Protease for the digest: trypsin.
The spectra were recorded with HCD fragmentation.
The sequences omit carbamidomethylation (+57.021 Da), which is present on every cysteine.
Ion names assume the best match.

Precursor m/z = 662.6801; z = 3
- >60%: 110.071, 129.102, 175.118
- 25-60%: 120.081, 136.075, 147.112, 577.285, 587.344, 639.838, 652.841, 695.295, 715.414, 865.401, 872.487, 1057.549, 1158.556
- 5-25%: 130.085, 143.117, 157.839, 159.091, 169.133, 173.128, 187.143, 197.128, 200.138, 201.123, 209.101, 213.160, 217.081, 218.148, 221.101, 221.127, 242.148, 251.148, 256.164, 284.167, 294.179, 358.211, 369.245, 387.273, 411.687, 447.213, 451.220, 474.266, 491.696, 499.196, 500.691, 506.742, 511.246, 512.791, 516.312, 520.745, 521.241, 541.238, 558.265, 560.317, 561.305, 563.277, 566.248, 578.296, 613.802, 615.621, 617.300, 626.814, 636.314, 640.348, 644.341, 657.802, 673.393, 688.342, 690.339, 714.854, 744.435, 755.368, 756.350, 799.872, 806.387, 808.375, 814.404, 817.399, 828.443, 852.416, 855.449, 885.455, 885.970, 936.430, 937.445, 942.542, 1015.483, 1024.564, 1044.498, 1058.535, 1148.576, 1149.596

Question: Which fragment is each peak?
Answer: y(1) at 175.118, y(4) at 474.266, y(5) at 587.344, y(5)(2+) at 294.179, y(6) at 715.414, y(6)(2+) at 358.211, y(8) at 942.542, y(9) at 1057.549, b(2) at 217.081, b(9) at 1044.498, b(10) at 1158.556, b(11)(2+) at 636.314, b(5)-H2O(2+) at 284.167

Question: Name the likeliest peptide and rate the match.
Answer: TDIVRENTDNIQLEVAR
Certainty: 99%

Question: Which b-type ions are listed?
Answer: b2, b9, b10 and b11.